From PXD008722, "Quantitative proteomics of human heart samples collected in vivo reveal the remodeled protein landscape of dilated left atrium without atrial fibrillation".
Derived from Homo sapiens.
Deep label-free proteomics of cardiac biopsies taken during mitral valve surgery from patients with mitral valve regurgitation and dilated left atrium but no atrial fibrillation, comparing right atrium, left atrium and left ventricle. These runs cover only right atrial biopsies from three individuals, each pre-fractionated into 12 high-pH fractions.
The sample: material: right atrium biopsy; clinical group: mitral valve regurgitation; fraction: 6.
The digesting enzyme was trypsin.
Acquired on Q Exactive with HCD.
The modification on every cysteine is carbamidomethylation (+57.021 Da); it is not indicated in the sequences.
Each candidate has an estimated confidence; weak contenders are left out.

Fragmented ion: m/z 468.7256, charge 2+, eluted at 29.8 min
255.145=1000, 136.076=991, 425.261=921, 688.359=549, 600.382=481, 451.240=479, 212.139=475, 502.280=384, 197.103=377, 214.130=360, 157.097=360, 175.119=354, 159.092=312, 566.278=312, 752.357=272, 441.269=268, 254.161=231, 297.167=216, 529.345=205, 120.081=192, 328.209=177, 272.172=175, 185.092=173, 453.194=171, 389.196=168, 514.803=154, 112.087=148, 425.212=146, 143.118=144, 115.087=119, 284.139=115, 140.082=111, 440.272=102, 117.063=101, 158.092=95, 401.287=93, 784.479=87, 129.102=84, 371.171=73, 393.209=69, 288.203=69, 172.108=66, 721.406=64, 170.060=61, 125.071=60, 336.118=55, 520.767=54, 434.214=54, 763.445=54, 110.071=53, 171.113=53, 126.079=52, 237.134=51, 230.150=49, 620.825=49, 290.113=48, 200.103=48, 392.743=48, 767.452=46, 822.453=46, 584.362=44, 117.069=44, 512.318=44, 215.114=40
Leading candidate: SPWLM[Oxidation]MR, 0.50; SPWLMM[Oxidation]R, 0.50
Protein match: Telethonin (TCAP, O15273); Residues: 64-70; Observed mass: 935.437 Da
Fragment matches under the best match: 688.359 (y5-64), 502.280 (y4-64), 157.097 (a2), 175.119 (y1), 159.092 (imm(W)), 566.278 (y4), 752.357 (y5), 185.092 (b2), 453.194 (y3), 389.196 (y3-64), 112.087 (imm(R-17)), 425.212 (y6(2+)), 158.092 (y1-17), 371.171 (b3), 393.209 (y6-64(2+))
Another precursor seems to contribute: DGYAQILR (2+), giving 288.203 (y2), 336.118 (b3), 401.287 (y3), 529.345 (y4), 600.382 (y5), 763.445 (y6)